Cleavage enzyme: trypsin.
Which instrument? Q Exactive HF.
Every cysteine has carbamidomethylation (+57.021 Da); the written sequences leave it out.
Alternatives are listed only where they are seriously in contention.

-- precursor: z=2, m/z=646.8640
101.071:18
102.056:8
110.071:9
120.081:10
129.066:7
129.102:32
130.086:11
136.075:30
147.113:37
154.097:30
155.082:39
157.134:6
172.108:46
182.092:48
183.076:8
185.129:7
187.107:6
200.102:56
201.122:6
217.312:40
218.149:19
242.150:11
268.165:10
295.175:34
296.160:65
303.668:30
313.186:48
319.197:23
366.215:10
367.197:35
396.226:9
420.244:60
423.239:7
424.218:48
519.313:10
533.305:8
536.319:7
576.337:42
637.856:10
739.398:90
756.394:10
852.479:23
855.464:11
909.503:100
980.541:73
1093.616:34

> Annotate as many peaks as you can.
{"a1": 101.071, "int. AG": 129.066, "y1-H2O": 129.102, "y1-NH3": 130.086, "imm. Y": 136.075, "y1": 147.113, "int. AL-CO": 157.134, "a2": 172.108, "b2-H2O": 182.092, "b2-NH3": 183.076, "int. AL": 185.129, "b2": 200.102, "y2-NH3": 201.122, "y2": 218.149, "int. LAG": 242.150, "b3-H2O": 295.175, "b3-NH3": 296.160, "b3": 313.186, "y3": 319.197, "b4-H2O": 366.215, "b4-NH3": 367.197, "y4": 420.244, "b5-H2O": 423.239, "b5-NH3": 424.218, "y5": 519.313, "b6-H2O": 536.319, "y6": 576.337, "parent-H2O(2+)": 637.856, "y7": 739.398, "b8-H2O": 756.394, "y8": 852.479, "b9-H2O": 855.464, "y9": 909.503, "y10": 980.541, "y11": 1093.616}

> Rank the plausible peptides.
QALAGIYGVTTAK
Conf.: firm, 99%
Lower-ranked matches: none found